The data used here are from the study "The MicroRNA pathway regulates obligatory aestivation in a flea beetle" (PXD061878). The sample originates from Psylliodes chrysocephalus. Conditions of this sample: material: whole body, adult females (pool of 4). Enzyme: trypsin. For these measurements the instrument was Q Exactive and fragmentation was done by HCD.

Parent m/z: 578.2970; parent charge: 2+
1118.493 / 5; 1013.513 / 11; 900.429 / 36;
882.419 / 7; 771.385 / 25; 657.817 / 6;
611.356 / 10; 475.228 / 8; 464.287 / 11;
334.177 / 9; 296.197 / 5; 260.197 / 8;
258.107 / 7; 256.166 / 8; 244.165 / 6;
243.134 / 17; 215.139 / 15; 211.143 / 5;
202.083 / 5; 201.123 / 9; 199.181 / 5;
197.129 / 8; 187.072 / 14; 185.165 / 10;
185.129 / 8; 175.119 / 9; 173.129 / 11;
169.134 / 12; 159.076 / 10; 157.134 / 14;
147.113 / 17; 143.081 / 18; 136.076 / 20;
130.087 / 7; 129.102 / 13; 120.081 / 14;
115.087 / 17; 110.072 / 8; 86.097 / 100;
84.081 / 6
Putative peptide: AAIEC[Carbamidomethyl]FGFIK (prob. 0.99)
Formula: C54H82N12O14S | Calculated monoisotopic mass: 1154.5794 Da | Mass error: +0.0 ppm | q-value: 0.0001 | Species: Psylliodes chrysocephalus | Neutral mass: 1154.579 Da
Ion assignments:
- imm K-NH3, 84.081
- imm L/I, 86.097
- a2, 115.087
- imm F, 120.081
- y1-H2O, 129.102
- y1-NH3, 130.087
- b2, 143.081
- y1, 147.113
- internal AI-CO, 157.134
- internal AI, 185.129
- internal IE-CO, 215.139
- internal IE, 243.134
- b3, 256.166
- y2, 260.197
- y4, 464.287
- y5, 611.356
- y6, 771.385
- y7-H2O, 882.419
- y7, 900.429
- y8, 1013.513